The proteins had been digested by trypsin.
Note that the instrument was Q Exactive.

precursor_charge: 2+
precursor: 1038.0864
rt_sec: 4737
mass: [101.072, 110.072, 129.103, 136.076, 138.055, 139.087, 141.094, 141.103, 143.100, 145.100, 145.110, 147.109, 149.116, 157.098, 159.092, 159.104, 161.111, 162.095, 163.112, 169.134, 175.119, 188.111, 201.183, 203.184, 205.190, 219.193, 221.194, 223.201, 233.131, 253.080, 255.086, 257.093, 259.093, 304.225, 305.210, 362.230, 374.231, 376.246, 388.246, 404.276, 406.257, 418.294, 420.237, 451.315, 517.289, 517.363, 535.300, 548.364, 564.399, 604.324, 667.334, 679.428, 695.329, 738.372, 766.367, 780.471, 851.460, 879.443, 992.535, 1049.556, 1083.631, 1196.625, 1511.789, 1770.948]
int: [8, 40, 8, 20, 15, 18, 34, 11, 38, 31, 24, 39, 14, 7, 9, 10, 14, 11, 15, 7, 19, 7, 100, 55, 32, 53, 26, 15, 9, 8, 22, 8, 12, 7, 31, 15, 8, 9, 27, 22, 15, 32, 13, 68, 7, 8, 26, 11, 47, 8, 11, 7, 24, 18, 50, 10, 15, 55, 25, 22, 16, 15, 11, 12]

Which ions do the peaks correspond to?
451.32 = y1, 879.44 = b5, 766.37 = b4, 564.40 = y2, 305.21 = intact tag, 535.30 = b2, 992.54 = b6, 695.33 = b3, 1049.56 = b7, 738.37 = a4, 1083.63 = y7, 406.26 = b1, 851.46 = a5, 1196.63 = b8, 667.33 = a3, 780.47 = y4, 679.43 = y3, 517.29 = b2-H2O

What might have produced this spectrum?
[+304.2054]-TEC[+57.0215]ALLGFVTDLK[+304.2054] - confident

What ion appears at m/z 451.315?
m/z 451.315 is labelled y1, which refers to the last residue (K), charge 1+.

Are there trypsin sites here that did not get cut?
None present.

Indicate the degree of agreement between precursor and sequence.
Calc. m/z 1038.0870, error -0.5 ppm.